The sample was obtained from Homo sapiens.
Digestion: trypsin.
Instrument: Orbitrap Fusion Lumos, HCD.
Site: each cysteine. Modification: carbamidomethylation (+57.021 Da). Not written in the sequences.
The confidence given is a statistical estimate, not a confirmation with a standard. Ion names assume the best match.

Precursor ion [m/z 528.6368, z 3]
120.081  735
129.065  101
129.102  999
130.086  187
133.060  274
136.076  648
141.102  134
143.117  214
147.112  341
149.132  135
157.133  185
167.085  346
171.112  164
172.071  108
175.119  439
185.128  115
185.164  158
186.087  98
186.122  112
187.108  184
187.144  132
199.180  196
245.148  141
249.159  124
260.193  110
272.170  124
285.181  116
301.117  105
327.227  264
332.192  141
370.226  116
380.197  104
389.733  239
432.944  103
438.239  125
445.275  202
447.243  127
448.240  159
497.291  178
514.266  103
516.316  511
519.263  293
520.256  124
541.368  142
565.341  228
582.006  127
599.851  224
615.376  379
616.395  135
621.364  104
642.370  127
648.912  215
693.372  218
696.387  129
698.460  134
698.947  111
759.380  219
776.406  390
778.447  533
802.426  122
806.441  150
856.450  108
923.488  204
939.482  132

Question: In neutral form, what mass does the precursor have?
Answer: Take the m/z, subtract 1.00728, multiply what remains by 3, and you get 1582.889 Da.

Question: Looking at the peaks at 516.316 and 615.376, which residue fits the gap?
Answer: Delta = 99.060; match: valine (V) (residue mass 99.068).

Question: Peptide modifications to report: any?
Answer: No, none to report.

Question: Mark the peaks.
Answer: 147.112 [y(1)] | 332.192 [y(3)] | 445.275 [y(4)] | 516.316 [y(5)] | 615.376 [y(6)] | 778.447 [y(7)] | 389.733 [y(7)^2] | 129.102 [b(2)^2] | 693.372 [b(5)] | 130.086 [y(1)-NH3] | 136.076 [Y immonium]

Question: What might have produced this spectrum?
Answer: KKLYCIYVAIGQK - 99%

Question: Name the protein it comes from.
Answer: ATP synthase F(1) complex subunit alpha, mitochondrial (ATP5F1A, P25705), residues 240 to 252.